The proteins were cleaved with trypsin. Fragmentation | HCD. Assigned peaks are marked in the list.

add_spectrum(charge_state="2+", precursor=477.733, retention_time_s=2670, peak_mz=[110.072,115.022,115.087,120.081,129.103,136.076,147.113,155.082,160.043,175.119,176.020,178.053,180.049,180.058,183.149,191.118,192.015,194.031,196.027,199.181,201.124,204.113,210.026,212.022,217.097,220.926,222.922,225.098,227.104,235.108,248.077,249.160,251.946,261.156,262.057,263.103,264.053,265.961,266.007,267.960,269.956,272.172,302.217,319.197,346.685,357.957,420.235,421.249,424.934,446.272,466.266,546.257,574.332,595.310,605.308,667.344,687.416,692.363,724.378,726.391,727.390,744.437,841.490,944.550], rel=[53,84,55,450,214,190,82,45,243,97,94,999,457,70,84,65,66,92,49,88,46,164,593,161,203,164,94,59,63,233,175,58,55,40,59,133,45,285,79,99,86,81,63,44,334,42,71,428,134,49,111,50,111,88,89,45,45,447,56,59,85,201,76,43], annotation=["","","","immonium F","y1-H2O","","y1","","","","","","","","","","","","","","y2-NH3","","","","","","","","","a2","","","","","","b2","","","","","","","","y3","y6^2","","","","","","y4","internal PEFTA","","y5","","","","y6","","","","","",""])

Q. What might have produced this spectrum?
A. FDPEFTAK 99%

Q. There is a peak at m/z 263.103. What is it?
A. For m/z 263.103, the assignment is b2: the first 2 residues (FD), charge 1+.